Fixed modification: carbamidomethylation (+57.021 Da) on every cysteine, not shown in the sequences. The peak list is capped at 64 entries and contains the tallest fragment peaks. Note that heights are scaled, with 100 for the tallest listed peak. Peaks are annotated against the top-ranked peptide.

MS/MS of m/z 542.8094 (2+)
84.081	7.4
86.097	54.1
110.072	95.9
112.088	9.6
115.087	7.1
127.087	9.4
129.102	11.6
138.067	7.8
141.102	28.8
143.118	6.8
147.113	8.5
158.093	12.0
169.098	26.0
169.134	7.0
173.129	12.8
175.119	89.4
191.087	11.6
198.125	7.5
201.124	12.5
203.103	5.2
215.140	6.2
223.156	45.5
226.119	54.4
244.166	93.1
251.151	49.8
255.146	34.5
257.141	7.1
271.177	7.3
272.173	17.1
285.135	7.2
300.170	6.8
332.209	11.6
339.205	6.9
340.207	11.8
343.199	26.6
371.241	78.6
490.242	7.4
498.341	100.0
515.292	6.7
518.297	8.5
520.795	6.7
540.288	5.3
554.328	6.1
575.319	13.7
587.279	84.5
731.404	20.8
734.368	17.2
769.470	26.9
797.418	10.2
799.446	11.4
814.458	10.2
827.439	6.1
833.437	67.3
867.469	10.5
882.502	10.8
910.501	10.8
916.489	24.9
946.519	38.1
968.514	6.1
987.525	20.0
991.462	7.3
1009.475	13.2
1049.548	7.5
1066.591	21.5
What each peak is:
y1 +R 175.119
y4 +PLL 498.341
y6 +RD 769.470
b2 +VT 201.124
b5 +DRD 587.279
b7 +PL 797.418
b8 +L 910.501
y1-17 158.093
y2-17 271.177
y7-17 867.469
y8-17 968.514
b5-18(2+) 285.135
a2 173.129
a8 882.502
imm L/I 86.097
imm R-17 112.088
Peptide: VTDRDPLLR
Confidence: 99%
Alternatives: -
Monoisotopic mass: 1083.6037 Da
Precursor error: +0.5 ppm
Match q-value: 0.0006
Taxon: Streptomyces rimosus
Order not fixed by the main ion series: V1-T2, R4-D5, P6-L7

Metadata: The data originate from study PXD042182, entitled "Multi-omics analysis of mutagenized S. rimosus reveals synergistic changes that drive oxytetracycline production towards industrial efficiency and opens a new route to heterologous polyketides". The sample was sourced from Streptomyces rimosus subsp. rimosus. Experimental condition: material: cells. The proteins had been digested by trypsin. Measurements were performed with Q Exactive HF as the instrument. Note that fragments of known charge are reported as if singly charged.